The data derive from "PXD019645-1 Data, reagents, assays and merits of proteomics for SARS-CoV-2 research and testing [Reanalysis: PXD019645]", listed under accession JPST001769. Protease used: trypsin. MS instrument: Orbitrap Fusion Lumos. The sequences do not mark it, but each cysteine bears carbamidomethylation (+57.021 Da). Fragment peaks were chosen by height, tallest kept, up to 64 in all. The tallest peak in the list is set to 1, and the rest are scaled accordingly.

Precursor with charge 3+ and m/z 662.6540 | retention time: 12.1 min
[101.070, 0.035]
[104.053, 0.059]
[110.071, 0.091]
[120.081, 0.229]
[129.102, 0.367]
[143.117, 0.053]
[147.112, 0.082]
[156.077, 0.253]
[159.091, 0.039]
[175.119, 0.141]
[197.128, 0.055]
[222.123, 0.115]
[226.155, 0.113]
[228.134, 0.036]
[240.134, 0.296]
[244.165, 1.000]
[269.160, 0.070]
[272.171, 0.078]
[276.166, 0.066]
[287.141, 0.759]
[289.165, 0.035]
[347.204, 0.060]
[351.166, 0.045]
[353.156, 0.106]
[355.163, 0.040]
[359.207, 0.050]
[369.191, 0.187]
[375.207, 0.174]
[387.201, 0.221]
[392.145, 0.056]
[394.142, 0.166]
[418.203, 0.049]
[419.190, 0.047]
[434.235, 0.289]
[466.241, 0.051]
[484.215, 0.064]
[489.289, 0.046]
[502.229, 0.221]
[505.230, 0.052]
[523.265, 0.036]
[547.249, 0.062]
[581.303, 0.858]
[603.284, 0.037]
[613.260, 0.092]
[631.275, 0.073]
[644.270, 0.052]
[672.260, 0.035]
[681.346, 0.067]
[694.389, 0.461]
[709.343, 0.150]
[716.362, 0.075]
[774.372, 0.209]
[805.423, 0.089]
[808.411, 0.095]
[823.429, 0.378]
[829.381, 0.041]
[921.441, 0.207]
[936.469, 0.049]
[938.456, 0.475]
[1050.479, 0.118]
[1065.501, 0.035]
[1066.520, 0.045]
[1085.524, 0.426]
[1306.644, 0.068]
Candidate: TNHIGWVQEFLNEENR (prob. 0.99)
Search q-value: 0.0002
Neutral mass: 1984.940 Da
Stretches of unproven order: T1-H3, L11-N12
Matched peaks:
imm(Q): 101.07
imm(H): 110.07
imm(F): 120.08
imm(W): 159.09
y1: 175.12
y2: 289.17
b3: 353.16
y3: 418.20
b4: 466.24
b5: 523.27
y4: 547.25
y5-NH3: 644.27
a6: 681.35
b6: 709.34
y6: 774.37
b7: 808.41
y7: 921.44
b8: 936.47
y8: 1050.48
b9: 1065.50